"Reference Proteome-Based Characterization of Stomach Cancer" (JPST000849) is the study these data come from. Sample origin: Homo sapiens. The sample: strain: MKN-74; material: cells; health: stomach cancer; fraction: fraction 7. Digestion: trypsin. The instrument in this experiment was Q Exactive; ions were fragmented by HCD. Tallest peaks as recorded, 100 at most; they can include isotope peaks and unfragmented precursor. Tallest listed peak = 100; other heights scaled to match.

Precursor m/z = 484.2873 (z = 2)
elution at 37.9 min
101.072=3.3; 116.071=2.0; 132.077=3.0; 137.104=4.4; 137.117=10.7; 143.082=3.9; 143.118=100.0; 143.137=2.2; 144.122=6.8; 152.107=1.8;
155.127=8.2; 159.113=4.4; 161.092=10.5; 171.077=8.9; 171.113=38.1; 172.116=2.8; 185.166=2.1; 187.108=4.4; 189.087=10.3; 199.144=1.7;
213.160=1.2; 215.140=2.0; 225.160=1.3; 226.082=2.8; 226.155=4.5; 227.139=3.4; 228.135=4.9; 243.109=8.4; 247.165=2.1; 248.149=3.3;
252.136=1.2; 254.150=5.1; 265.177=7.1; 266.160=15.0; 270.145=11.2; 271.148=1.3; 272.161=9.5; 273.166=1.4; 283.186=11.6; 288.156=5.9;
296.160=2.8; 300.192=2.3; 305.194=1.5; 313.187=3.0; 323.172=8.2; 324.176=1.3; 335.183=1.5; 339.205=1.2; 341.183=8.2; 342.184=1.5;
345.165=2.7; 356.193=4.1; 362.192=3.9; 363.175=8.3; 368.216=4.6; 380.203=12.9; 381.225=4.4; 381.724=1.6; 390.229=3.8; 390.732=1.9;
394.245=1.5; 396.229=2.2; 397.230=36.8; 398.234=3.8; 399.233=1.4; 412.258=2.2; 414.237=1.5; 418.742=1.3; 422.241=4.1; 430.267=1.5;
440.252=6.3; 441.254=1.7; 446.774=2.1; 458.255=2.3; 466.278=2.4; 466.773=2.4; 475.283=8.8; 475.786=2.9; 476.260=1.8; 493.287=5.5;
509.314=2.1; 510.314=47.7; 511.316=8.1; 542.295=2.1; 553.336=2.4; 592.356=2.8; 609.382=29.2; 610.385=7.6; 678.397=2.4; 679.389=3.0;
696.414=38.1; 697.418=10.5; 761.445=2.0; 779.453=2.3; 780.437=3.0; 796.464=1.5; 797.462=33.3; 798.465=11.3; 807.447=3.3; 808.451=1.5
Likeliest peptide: GLTSVINQK[Label:13C(6)15N(2)]
Confidence in the match: confident
Lower-ranked matches: n/a
PTMs: a heavy SILAC label on K9
Chemical formula: C35[13C]6H74N10[15N]2O14
Calculated mass: 966.5589 Da
Mass error: +1.1 ppm
Share of listed intensity explained: 84%
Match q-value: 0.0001
Organism: Homo sapiens
Neutral mass: 966.560 Da
Residues the ladder does not order: G1-L2
Peaks accounted for:
mz,ion
101.072,imm. Q
137.117,y1-H2O
143.118,a2
144.122,a2 13C
155.127,y1
159.113,int SV-CO
161.092,int TS-CO
171.077,int TS-H2O
171.113,b2
172.116,b2 13C
185.166,int VI-CO
187.108,int SV
189.087,int TS
213.160,int VI
215.140,int LT
228.135,int IN
243.109,int NQ
254.150,b3-H2O
265.177,y2-H2O
266.160,y2-NH3
270.145,int TSV-H2O
271.148,int TSV-H2O 13C
272.161,b3
273.166,b3 13C
283.186,y2
288.156,int TSV
300.192,int SVI
305.194,y5++
341.183,b4-H2O
342.184,b4-H2O 13C
356.193,int INQ
380.203,y3-NH3
390.229,y7-H2O++
390.732,y7-H2O++ 13C
397.230,y3
398.234,y3 13C
414.237,int SVIN
440.252,b5-H2O
441.254,b5-H2O 13C
446.774,y8-H2O++
475.283,precursor-H2O++
475.786,precursor-H2O++ 13C
493.287,y4-NH3
510.314,y4
511.316,y4 13C
553.336,b6-H2O
592.356,y5-NH3
609.382,y5
610.385,y5 13C
678.397,y6-H2O
679.389,y6-NH3
696.414,y6
697.418,y6 13C
779.453,y7-H2O
780.437,y7-NH3
797.462,y7
798.465,y7 13C